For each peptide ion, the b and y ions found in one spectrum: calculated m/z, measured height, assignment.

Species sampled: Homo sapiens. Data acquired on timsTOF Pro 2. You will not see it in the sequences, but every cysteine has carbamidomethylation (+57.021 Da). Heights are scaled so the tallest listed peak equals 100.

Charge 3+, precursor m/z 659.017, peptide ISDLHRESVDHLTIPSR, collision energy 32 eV
359.204 18 y3
412.243 56 y7 2+
429.234 24 b4
469.738 19 b8 2+
469.756 25 y8 2+
472.288 19 y4
519.291 20 y9 2+
562.807 21 y10 2+
573.336 100 y5
576.786 43 b10 2+
645.315 34 b11 2+
686.420 49 y6
701.857 36 b12 2+
705.378 43 y12 2+
752.381 31 b13 2+
773.908 39 y13 2+
823.478 13 y7
830.450 29 y14 2+
857.450 23 b15 2+
887.963 32 y15 2+
900.966 16 b16 2+
931.479 53 y16 2+
938.505 9 y8
1037.537 29 b9
1037.574 14 y9
1152.564 17 b10

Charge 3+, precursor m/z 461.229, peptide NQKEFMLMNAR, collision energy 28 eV
243.109 26 b2
246.156 30 y2
360.199 34 y3
371.204 11 b3
491.239 87 y4
500.246 27 b4
570.289 14 y9 2+
604.324 100 y5
647.315 20 b5
735.364 33 y6
778.355 17 b6
882.432 21 y7
1011.475 13 y8

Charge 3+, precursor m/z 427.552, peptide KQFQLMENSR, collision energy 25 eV
257.161 44 b2
262.151 25 y2
376.194 64 y3
404.229 10 b3
505.237 99 y4
532.288 57 b4
636.277 100 y5
645.372 45 b5
749.361 8 y6
776.412 18 b6
877.420 7 y7

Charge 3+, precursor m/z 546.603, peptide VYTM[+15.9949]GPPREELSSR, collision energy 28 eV
263.139 10 b2
349.183 16 y3
462.267 27 y4
487.257 17 y8 2+
535.783 54 y9 2+
564.294 48 y10 2+
591.310 8 y5
637.812 21 y11 2+
688.335 100 y12 2+
688.829 15 b12 2+
720.352 10 y6
762.349 23 b7
769.867 80 y13 2+

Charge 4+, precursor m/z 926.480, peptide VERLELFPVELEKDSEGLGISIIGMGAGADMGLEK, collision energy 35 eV
568.757 69 y12 2+
577.301 10 y5
681.841 67 y14 2+
692.328 54 y6
763.365 55 y7
887.499 11 b7
891.424 44 y9
948.445 100 y10
1071.060 46 b19 2+
1127.602 51 b20 2+
1136.507 43 y12
1171.118 9 b21 2+
1619.813 24 y17

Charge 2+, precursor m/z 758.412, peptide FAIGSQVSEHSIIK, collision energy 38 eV
219.113 61 b2
332.197 32 b3
389.218 25 b4
460.313 100 y4
476.250 36 b5
597.372 6 y5
604.309 38 b6
703.377 25 b7
726.414 28 y6
813.446 45 y7
912.515 33 y8
1040.573 26 y9
1056.511 24 b10
1127.605 31 y10
1143.543 34 b11
1184.627 79 y11
1297.711 36 y12

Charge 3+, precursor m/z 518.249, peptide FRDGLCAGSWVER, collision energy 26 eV
403.230 44 y3
410.692 84 b7 2+
476.225 36 b4
589.309 67 y4
676.341 41 y5
733.363 57 y6
749.340 55 b6
804.400 100 y7
820.377 7 b7
877.398 47 b8
964.431 36 y8

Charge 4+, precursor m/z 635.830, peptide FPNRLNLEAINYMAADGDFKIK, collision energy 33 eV
388.292 33 y3
428.245 21 b7 2+
447.240 76 y8 2+
492.767 49 b8 2+
528.285 59 b9 2+
535.360 82 y4
584.827 33 b10 2+
628.357 37 b5
641.849 100 b11 2+
650.387 6 y5
707.409 44 y6
723.380 74 b12 2+
742.399 31 b6
822.436 49 y7
824.419 25 b14 2+
843.414 36 y15 2+
855.484 40 b7
893.473 41 y8
964.510 46 y9
984.526 31 b8
1055.563 37 b9
1095.550 16 y10
1148.591 28 y20 2+
1168.647 14 b10
1282.690 11 b11
1372.657 33 y12

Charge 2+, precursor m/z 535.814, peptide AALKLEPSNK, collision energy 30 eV
261.156 25 y2
348.188 71 y3
445.241 100 y4
497.345 31 b5
574.283 62 y5
626.387 68 b6
687.367 55 y6
810.472 17 b8
815.462 42 y7
924.515 40 b9
928.546 36 y8
999.583 40 y9